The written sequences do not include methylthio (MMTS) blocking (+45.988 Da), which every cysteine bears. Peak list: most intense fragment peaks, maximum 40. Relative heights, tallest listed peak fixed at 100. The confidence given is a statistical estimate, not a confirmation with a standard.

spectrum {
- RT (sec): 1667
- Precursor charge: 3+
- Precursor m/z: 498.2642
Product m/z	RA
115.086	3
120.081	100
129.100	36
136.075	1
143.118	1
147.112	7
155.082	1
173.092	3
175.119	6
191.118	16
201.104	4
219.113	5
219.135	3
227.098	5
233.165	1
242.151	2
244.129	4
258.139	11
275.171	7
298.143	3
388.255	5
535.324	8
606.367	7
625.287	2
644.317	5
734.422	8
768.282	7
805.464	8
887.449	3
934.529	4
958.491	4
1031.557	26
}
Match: FADKPEAGAAFIQK, secure
Modified residues: none
Chemical formula: C69H105N17O20
Precursor error: -0.9 ppm
Explained intensity: 67%
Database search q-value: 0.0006
Peak annotations:
120.081  imm. F
147.112  y1
191.118  a2
201.104  b2-H2O
219.113  b2
242.151  int(IQ)
244.129  int(DK)
275.171  y2
388.255  y3
535.324  y4
606.367  y5
734.422  y7
805.464  y8
1031.557  y10

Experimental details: The sample was prepared from Acipenser baerii. Protease used: trypsin. MS used: Orbitrap Exploris 480.